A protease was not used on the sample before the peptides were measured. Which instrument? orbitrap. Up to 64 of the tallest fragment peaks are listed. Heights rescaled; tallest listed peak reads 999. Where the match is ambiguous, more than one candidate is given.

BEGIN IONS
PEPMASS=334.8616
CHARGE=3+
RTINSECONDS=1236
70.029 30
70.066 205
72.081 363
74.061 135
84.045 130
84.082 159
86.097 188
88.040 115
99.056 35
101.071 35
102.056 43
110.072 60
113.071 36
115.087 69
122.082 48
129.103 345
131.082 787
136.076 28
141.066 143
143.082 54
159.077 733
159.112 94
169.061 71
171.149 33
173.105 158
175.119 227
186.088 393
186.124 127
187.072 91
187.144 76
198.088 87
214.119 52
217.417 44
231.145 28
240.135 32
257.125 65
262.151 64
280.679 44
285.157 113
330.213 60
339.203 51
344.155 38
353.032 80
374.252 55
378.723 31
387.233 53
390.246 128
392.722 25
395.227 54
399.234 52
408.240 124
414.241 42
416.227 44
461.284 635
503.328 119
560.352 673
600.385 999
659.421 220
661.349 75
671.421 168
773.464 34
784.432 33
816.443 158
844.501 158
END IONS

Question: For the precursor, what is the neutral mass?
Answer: With 1.00728 as the proton mass, (m/z − 1.00728) × 3 = 1001.563 Da.

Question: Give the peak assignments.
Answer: 175.119 y1 +R | 374.252 y3 +AK | 461.284 y4 +S | 231.145 y4^2+ | 560.352 y5 +V | 280.679 y5^2+ | 659.421 y6 +V | 330.213 y6^2+ | 773.464 y7 +N | 387.233 y7^2+ | 844.501 y8 +A | 159.077 b2 +SA | 344.155 b4 +AN | 378.723 y7-17^2+ | 414.241 y8-17^2+ | 141.066 b2-18 | 131.082 a2 | 115.087 internal-AA-28 | 143.082 internal-AA | 186.088 internal-AN | 186.124 internal-NV-28 | 214.119 internal-NV | 257.125 internal-AAN | 285.157 internal-ANV | 72.081 Imm-V | 84.082 Imm-K-17

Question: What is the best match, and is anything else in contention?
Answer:
1. SAANVVSAKR	99%